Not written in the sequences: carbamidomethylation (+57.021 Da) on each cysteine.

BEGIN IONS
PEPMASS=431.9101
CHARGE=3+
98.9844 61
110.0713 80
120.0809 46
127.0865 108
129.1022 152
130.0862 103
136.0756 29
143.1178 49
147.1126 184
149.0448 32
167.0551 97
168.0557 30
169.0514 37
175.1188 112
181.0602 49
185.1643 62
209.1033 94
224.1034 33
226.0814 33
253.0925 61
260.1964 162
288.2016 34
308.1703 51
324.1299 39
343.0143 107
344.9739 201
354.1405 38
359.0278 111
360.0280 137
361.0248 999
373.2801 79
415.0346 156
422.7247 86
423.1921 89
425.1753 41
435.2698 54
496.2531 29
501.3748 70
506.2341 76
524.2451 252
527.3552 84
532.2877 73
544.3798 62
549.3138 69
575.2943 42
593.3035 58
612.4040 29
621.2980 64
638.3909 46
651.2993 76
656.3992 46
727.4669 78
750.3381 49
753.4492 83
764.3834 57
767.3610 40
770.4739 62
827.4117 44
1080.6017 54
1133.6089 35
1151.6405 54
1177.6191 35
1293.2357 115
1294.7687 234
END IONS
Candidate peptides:
1. VAHDTPEK[+43.0058]ILK | probable, 90%
Modified residues: carbamylation on K8 | Molecular formula: C57H96N16O18 | Mass error: -0.3 ppm | Share of listed intensity explained: 32% | Protein: Succinate--CoA ligase [ADP-forming] subunit beta (sucC, P53593) | Residues the ladder does not order: V1-H3, D4-T5
Marked peaks: 147.1126 = y1, 260.1964 = y2, 373.2801 = y3, 544.3798 = y4, 770.4739 = y6, 308.1703 = b3, 524.2451 = b5, 621.2980 = b6, 750.3381 = b7, 129.1022 = y1-H2O, 130.0862 = y1-NH3, 527.3552 = y4-NH3, 656.3992 = y5-NH3, 753.4492 = y6-NH3, 1177.6191 = y10-NH3, 506.2341 = b5-H2O, 143.1178 = a2, 496.2531 = a5, 593.3035 = a6, 324.1299 = int AHD, 354.1405 = int HDT, 425.1753 = int AHDT, 110.0713 = imm(H)

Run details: Sample origin: Pseudomonas aeruginosa BWHPSA046. The sample: strain: PAO1; material: total cell lysate; extract: streptavidin enrichment of desthiobiotin-clicked proteins. The protease used was trypsin. Data acquired on Q Exactive Plus. Charge deconvolution was applied to those fragments whose charge was readable.